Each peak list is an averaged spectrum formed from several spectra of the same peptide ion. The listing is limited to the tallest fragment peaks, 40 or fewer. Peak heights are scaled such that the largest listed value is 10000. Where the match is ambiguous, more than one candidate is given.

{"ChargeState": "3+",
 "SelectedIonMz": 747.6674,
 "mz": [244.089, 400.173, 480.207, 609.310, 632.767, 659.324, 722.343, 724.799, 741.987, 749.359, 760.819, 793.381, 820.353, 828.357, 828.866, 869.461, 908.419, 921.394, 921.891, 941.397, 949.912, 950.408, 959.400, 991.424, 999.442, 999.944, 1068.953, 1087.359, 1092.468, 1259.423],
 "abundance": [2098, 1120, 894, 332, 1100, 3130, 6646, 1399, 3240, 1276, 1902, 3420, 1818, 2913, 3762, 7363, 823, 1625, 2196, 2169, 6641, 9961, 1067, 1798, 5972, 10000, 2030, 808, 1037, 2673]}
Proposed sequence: NEVGWFDKDENNADTLSMR
P(correct): 0.90
Competing matches: none close
Mods: none
Chemical formula: C94H141N27O35S
Monoisotopic mass: 2239.9804 Da
Share of listed intensity explained: 71%
Residues whose order the peaks leave open: N1-E2, F6-N12, D14-R19
Matched peaks: [(999.944, "y17++ 13C"), (950.408, "y16++ 13C"), (722.343, "y6"), (949.912, "y16++"), (999.442, "y17++"), (828.866, "y14++ 13C"), (793.381, "y7"), (741.987, "precursor-NH3+++"), (828.357, "y14++"), (921.891, "y15++ 13C"), (941.397, "y16-NH3++"), (244.089, "b2"), (921.394, "y15++"), (724.799, "b12++"), (400.173, "b4"), (959.400, "b8-NH3"), (480.207, "b8-NH3++")]

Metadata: In terms of species, the sample is from Zea mays. Fragmentation: CID.